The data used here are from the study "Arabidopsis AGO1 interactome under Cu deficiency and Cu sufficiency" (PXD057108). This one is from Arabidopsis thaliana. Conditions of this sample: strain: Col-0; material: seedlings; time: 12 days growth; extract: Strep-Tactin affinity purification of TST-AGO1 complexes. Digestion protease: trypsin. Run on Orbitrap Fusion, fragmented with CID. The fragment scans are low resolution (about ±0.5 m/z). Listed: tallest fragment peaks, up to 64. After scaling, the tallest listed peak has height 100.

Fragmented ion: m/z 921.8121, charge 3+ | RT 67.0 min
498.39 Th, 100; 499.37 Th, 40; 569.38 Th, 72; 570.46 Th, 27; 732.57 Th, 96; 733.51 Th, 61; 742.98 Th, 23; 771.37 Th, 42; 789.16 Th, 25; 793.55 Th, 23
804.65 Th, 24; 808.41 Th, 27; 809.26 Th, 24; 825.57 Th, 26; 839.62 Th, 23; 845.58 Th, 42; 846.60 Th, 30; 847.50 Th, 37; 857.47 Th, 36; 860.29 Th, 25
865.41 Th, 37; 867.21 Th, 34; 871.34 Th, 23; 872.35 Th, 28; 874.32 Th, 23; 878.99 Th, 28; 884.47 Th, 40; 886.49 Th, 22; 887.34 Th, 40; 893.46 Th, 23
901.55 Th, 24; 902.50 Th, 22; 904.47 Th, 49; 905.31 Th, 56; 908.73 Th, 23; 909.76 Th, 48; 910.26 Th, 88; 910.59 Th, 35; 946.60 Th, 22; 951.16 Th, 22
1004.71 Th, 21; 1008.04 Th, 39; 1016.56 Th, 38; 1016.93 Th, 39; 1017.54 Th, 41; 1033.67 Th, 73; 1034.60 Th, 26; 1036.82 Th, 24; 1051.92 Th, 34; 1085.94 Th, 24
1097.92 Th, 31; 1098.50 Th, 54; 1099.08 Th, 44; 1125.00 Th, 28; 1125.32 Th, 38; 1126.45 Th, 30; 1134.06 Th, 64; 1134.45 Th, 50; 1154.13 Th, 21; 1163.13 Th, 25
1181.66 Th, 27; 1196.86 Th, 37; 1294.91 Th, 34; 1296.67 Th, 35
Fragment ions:
498.39  y4
569.38  y5
732.57  y6
845.58  y7
946.60  y8
1033.67  y9
871.34  y15++
878.99  y23+++
909.76  b16++
1016.93  b18++
1098.50  b19++
1004.71  b9-H2O
951.16  b17-H2O++
499.37  y4 13C
570.46  y5 13C
846.60  y7 13C
1034.60  y9 13C
Leading candidate: EENARVPIIC(+71.04)TGNDFSTLYAPLIR
Estimated confidence: medium, 65%
Lower-ranked matches: anything else (very low, 35%)